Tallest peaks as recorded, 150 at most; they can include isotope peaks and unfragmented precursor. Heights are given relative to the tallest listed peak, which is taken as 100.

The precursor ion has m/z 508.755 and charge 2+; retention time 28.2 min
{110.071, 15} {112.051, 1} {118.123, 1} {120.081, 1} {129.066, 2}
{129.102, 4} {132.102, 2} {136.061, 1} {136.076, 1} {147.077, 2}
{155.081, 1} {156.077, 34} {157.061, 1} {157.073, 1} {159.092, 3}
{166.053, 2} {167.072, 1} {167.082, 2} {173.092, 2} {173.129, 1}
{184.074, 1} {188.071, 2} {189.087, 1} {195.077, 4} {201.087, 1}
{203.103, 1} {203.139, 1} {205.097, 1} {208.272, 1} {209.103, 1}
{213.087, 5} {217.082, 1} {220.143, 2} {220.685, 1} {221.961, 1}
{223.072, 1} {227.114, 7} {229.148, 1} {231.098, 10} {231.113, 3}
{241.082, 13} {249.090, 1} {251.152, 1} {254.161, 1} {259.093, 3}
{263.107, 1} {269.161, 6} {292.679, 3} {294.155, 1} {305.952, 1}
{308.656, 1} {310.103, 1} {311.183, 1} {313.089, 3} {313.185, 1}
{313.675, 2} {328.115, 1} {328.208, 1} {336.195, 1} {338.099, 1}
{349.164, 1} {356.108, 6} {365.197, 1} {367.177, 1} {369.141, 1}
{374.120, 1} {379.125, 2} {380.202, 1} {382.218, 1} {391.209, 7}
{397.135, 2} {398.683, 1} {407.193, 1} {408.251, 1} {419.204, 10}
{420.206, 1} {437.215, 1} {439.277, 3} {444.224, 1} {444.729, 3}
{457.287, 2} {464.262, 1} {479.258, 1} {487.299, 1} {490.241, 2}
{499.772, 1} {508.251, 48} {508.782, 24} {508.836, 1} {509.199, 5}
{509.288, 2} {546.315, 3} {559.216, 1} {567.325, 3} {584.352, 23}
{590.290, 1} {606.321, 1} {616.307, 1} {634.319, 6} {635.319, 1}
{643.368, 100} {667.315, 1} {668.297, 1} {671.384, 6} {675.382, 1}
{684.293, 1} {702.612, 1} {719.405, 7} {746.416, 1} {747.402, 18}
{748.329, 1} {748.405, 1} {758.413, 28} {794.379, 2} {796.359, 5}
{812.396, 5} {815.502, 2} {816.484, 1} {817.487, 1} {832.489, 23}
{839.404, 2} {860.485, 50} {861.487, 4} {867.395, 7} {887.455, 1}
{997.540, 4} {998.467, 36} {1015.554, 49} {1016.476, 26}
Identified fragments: y(1) +L (132.10), y(2) +A (203.14), y(4) +RQ (487.30), y(5) +P (584.35), y(5)^2+ (292.68), y(6) +S (671.38), y(6)^2+ (336.20), y(7) +S (758.41), y(8) +E (887.46), b(2) +EE (259.09), y(3)-H2O (313.19), y(5)-NH3 (567.33), b(2)-H2O (241.08), b(3)-H2O (328.12), b(6)-H2O (668.30), b(7)-H2O (796.36), b(7)-H2O^2+ (398.68), b(8)-H2O (867.40), a(2) (231.10)
Peptide call: EESSPRQAL
Probability: 99%
Mods: none
Chemical formula: C41H69N13O17
Share of listed intensity explained: 15%
Backbone bonds with an ion: 7 of 8
Protein's organism: Homo sapiens
Measured neutral mass: 1015.495 Da
Residues the ladder does not order: R6-Q7

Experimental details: The material is from Homo sapiens. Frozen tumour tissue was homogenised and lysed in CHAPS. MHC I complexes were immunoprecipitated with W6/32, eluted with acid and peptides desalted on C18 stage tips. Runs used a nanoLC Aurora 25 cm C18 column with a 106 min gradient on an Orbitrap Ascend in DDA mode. Conditions of this sample: material: primary tumor tissue (sigmoid colon); clinical group: colon adenocarcinoma; extract: HLA class I peptides (W6/32 immunoprecipitation). Digestion: none; peptides measured without protease treatment. Spectrometer: Orbitrap Ascend.